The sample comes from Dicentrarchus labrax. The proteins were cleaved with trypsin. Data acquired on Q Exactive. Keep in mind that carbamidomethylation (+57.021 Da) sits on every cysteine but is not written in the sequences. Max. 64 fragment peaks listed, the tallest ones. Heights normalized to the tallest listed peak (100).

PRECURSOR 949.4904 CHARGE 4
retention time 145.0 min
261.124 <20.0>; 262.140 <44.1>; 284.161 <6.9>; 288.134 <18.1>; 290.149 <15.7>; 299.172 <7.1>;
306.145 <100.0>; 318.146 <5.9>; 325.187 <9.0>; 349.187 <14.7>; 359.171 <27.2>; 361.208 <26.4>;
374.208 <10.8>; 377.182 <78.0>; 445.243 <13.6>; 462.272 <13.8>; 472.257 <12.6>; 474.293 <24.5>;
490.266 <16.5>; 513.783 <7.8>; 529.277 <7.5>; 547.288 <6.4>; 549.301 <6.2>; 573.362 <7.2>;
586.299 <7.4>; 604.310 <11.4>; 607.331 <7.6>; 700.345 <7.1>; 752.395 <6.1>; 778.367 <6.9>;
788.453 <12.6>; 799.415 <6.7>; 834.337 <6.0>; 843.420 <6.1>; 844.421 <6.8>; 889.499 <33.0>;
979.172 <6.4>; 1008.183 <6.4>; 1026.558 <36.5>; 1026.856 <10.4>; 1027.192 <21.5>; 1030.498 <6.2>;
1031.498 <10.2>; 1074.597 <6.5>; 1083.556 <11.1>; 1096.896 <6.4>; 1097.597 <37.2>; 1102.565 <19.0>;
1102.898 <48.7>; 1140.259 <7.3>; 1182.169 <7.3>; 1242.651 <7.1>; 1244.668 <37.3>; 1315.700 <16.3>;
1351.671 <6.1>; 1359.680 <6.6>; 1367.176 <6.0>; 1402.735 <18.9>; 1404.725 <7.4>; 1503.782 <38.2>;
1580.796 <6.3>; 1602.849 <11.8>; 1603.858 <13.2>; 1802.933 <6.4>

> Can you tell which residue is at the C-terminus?
Lysine, written K.

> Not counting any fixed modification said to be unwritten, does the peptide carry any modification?
No, none.

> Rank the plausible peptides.
SAFALGGLGSGFANNREELTSLVTSAFAHTSQVLVDK (99%)

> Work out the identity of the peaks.
b3 306.145
b4 377.182
y32³⁺ isotope 1102.898
y2 262.140
y14 1503.782
y11 1244.668
y10 1097.597
y9 1026.558
y8 889.499
b4-H2O 359.171
y3 361.208
y4 474.293
y29³⁺ isotope 1027.192
y32³⁺ 1102.565
y13 1402.735
b3-H2O 288.134
b5 490.266
y12 1315.700
internal-AFA 290.149
a4 349.187
a5 462.272
y15 isotope 1603.858
y7 788.453
b5-H2O 472.257
y15 1602.849
b7 604.310
y31³⁺ 1083.556
y29³⁺ 1026.856
b21-H2O²⁺ 1031.498
y9²⁺ 513.783
b6-H2O 529.277
b7-H2O 586.299
y33³⁺ 1140.259
y5 573.362
internal-ALGG 299.172
b6 547.288
y10²⁺ 549.301
y14²⁺ 752.395

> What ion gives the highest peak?
m/z 306.145: b3, the first 3 residues (SAF), charge 1+.